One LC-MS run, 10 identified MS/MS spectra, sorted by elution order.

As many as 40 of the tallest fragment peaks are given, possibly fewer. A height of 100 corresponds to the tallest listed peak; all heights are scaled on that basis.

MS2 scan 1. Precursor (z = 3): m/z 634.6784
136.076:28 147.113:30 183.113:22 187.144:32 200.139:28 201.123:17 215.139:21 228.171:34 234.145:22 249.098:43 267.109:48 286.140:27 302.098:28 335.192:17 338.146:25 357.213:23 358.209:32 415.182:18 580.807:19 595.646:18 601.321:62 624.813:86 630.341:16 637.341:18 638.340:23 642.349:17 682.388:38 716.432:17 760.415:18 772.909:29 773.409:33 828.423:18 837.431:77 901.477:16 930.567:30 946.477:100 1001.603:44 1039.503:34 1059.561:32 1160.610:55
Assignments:
ion	m/z
y1	147.11
b2	228.17
y2	234.15
internal GDI	286.14
internal EGD	302.10
b3	357.21
internal EGDI	415.18
y10^2	580.81
y16^3	601.32
y11^2	630.34
b6	642.35
y6	760.42
y14^2	772.91
y14^2 13C	773.41
y15-H2O^2	828.42
y15^2	837.43
y16^2	901.48
y8	946.48
y9	1059.56
y10	1160.61
Peptide: VKEGDIVTIGEC(+57.02)RPLSK selected as M+1 [99%]

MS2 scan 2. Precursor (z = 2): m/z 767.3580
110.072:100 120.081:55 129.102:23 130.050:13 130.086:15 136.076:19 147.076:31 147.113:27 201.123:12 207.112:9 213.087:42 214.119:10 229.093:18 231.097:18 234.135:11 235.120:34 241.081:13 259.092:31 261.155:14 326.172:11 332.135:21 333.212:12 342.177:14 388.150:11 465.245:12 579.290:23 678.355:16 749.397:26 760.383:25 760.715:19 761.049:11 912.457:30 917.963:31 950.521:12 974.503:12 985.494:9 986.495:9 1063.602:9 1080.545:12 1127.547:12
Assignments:
ion	m/z
immonium F	120.08
y1-H2O	129.10
y1-NH3	130.09
immonium Y	136.08
y1	147.11
a2	231.10
b2-H2O	241.08
b2	259.09
y2	261.16
internal AVNG	342.18
b3-H2O	388.15
y4	465.25
y5	579.29
y6	678.36
y7	749.40
y8	912.46
y10	1127.55
Peptide: EEFSQYAVNGFNK selected as M+1 [99%]

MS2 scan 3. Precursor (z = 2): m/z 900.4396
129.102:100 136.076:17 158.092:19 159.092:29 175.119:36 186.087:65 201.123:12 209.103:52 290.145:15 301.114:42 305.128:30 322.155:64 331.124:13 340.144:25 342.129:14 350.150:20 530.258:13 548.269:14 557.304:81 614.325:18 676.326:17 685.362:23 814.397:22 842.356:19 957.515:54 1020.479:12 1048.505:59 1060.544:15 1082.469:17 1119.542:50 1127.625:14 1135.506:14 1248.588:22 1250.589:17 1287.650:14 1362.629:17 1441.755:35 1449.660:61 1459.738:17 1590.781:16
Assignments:
ion	m/z
y1-NH3	158.09
y1	175.12
b2	209.10
y2	290.15
b3	340.14
y5	614.33
y8	957.52
b10-H2O	1020.48
y10	1127.63
y11	1287.65
y13	1459.74
y14	1590.78
Peptide: AHMTAC(+57.02)GLPVFPQVDR selected as M+1 [99%]

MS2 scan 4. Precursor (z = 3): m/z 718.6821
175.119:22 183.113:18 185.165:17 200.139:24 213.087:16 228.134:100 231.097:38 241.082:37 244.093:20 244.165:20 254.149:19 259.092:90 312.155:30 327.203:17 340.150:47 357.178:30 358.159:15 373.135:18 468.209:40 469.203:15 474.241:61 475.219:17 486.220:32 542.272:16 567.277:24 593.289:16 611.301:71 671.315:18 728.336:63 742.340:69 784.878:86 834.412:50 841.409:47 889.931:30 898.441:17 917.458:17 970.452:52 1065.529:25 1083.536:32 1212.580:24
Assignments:
ion	m/z
y1	175.12
internal VQ-CO	200.14
internal VQ	228.13
a2	231.10
b2-H2O	241.08
internal NE	244.09
b2	259.09
internal VQV	327.20
b3-H2O	340.15
internal EVQ	357.18
b3	358.16
internal NEE	373.14
b4-H2O	468.21
y4	474.24
b4	486.22
y9^2	542.27
b5-H2O	567.28
y5	611.30
y11^2	671.32
y12^2	728.34
y6	742.34
y13^2	784.88
y14^2	834.41
y7	841.41
y15-NH3^2	889.93
y15^2	898.44
y8	970.45
y9-H2O	1065.53
y9	1083.54
y10	1212.58
Peptide: EEVQVLNEELEVMHGQNR selected as M+1 [99%]

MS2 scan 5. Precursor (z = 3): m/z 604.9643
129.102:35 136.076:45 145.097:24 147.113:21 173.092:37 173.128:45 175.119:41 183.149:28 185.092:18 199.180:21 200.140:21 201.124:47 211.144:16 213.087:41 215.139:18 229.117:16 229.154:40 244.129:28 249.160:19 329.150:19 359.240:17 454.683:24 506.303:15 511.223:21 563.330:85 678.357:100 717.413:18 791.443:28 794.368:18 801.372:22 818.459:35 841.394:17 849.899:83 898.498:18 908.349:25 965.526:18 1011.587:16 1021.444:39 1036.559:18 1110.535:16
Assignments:
ion	m/z
immonium Y	136.08
y1	175.12
a2	183.15
internal PD-CO	185.09
internal LD-CO	201.12
b2	211.14
internal PD	213.09
internal LD	229.12
y3	359.24
y4	506.30
b8^2	511.22
y5	563.33
y6	678.36
y7	791.44
y13^2	801.37
y14^2	849.90
b8	1021.44
Peptide: LPDRYSC(+57.02)ELDGFIAR selected as M+1 [99%]

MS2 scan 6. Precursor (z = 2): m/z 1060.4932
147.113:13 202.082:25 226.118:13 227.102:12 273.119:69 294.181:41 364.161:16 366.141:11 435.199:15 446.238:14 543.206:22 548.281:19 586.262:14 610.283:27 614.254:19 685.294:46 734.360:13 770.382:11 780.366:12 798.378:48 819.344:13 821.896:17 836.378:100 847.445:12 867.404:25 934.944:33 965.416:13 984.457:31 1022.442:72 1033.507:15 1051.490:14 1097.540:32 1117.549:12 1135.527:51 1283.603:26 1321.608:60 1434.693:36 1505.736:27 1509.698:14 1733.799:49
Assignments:
ion	m/z
y1	147.11
internal SN	202.08
internal PE	227.10
y2	294.18
internal PEH	364.16
internal PEHA	435.20
internal PESND	543.21
internal PEHAL	548.28
a5	586.26
y5	610.28
b5	614.25
b6	685.29
internal PEHALW	734.36
a7	770.38
b7-H2O	780.37
b7	798.38
y7-NH3	819.34
y14^2	821.90
y7	836.38
y16^2	934.94
y8	965.42
b8	984.46
y9	1022.44
b9	1097.54
y10	1135.53
b11	1283.60
y11	1321.61
y12	1434.69
y13	1505.74
b13	1509.70
Peptide: YSPEHALWLGEPESNDFK selected as M+1 [99%]

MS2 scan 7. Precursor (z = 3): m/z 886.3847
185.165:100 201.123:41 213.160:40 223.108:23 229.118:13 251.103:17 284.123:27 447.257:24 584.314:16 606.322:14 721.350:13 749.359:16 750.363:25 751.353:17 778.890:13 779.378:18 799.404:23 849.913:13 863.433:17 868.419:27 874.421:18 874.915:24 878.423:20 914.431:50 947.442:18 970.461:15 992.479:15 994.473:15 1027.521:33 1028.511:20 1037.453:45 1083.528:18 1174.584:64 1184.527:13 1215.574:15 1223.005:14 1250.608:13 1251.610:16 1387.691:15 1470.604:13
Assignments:
ion	m/z
a2	185.17
internal ID-CO	201.12
b2	213.16
internal ID	229.12
y5	447.26
y6	584.31
y8	799.40
y9	914.43
y10	1027.52
y11	1174.58
y13	1387.69
Peptide: LVDDSC(+57.02)SMDMDNVFIDNTHGGSVK selected as M+1 [90%]

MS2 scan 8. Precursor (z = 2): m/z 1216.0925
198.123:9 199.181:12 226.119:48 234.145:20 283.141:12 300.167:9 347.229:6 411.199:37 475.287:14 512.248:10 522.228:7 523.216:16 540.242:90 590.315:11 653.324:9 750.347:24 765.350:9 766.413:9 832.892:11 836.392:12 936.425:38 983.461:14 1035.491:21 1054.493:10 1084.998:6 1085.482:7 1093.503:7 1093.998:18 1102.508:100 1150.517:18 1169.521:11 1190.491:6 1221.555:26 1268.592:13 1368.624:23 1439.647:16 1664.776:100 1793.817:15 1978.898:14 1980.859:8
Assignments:
ion	m/z
internal PQ-CO	198.12
a2	199.18
internal PQ	226.12
y2	234.15
internal PQG	283.14
y3	347.23
internal PQGQ	411.20
y4	475.29
internal PQGQE	540.24
y5	590.32
y6	750.35
b7	766.41
y14^2	832.89
y7	936.43
y8	1035.49
y19-H2O^2	1093.50
y19-NH3^2	1094.00
y19^2	1102.51
y9	1150.52
y10	1221.56
y11	1368.62
y14	1664.78
y15	1793.82
y17	1978.90
Peptide: IIPQGQEPQAFADVWC(+57.02)DQISK selected as M+1 [99%]

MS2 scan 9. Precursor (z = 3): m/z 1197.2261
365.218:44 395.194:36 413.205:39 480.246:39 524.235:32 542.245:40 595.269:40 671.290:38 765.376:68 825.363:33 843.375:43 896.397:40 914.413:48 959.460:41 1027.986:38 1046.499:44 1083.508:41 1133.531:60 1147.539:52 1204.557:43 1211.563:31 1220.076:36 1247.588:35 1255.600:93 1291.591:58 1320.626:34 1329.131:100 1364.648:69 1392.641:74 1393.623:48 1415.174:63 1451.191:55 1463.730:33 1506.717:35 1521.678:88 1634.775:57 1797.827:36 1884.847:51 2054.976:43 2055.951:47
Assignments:
ion	m/z
y3	365.22
b4-H2O	413.21
y4	480.25
b5-H2O	542.25
y5	595.27
b6-H2O	671.29
y7	765.38
b8-H2O	843.38
b9-H2O	914.41
y9	959.46
y20^2	1027.99
y10	1046.50
y21-NH3^2	1083.51
y11	1133.53
y22-NH3^2	1147.54
y12	1204.56
y23-NH3^2	1211.56
y23^2	1220.08
y24^2	1255.60
y13	1291.59
y25-NH3^2	1320.63
y25^2	1329.13
y26^2	1364.65
y14	1392.64
y27^2	1415.17
y29-NH3^2	1506.72
y15	1521.68
y16	1634.78
y17	1797.83
y18	1884.85
y20	2054.98
Peptide: EVTTEEATAFAQQQGLSYIETSASSGHGIDDAFK selected as M+1 [99%]

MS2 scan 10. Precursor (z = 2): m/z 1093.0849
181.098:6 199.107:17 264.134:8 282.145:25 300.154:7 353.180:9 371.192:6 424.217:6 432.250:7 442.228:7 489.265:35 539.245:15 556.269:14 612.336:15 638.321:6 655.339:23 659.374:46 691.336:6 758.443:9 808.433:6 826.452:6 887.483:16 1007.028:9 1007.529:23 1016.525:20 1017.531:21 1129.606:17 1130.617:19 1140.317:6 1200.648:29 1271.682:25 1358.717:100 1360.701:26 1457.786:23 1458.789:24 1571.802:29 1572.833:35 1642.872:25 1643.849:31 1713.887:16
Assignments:
ion	m/z
internal PT-H2O	181.10
internal PT	199.11
internal PTT-H2O	282.15
internal PTT	300.15
internal PTTA	371.19
y4	432.25
internal PTTAA	442.23
y5	489.27
internal PTTAAN	556.27
b7	612.34
y7	659.37
y8	758.44
y9	887.48
y21^2	1007.03
y21^2 13C	1007.53
y10	1016.53
y10 13C	1017.53
y11	1129.61
y11 13C	1130.62
y12	1200.65
y13	1271.68
y14	1358.72
y15	1457.79
y15 13C	1458.79
y17	1642.87
y18	1713.89
Peptide: GLPTTAANVSAALEEVGLGGVEK selected as M+2 [99%]

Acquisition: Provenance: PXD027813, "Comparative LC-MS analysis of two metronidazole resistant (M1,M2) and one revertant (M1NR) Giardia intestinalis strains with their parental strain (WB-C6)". The sample analysed here came from Giardia lamblia ATCC 50803. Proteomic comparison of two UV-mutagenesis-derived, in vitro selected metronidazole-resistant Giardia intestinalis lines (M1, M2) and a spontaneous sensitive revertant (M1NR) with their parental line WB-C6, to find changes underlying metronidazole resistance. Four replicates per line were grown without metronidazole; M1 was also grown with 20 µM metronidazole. Trophozoites grown to 80% confluence in TYI-S-33, PBS-washed pellets lysed in octyl glucopyranoside/6 M urea, reduced, alkylated, on-filter trypsin digest; label-free 150 min C18 reversed-phase gradient on Q Exactive Plus Orbitrap. The sample: material: trophozoite cells; medium: TYI-S-33; strain: WB-C6; genotype: parental, metronidazole sensitive. Cleavage enzyme: trypsin. Setup: Q Exactive Plus, HCD.